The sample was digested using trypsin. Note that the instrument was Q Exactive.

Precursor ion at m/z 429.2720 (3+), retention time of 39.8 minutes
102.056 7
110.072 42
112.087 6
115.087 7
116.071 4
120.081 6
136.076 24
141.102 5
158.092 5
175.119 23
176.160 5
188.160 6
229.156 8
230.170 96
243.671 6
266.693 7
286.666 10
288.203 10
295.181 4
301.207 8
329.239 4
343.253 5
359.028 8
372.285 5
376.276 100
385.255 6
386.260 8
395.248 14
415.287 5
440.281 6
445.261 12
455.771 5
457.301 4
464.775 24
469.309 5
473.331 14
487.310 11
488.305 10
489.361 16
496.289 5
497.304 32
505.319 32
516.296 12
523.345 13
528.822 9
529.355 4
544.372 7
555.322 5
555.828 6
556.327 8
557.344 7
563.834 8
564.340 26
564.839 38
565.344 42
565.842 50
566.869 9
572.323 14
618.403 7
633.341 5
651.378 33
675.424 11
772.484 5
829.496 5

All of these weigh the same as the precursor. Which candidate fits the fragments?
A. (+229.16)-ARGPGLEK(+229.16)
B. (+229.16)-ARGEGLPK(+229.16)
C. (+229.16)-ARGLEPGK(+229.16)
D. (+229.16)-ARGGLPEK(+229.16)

A ((+229.16)-ARGPGLEK(+229.16)). Compare the matched b and y ions: 10 for A, 8 for B, 7 for C and 8 for D.

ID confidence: very strong
Marked peaks: 376.276 = y1; 505.319 = y2; 618.403 = y3; 675.424 = y4; 772.484 = y5; 829.496 = y6; 301.207 = b1; 457.301 = b2; 229.156 = b2++; 455.771 = b7++; 487.310 = y2-H2O; 440.281 = b2-NH3; 497.304 = b3-NH3; 651.378 = b5-NH3; 102.056 = imm(E); 112.087 = imm(R-NH3); 230.170 = whole tag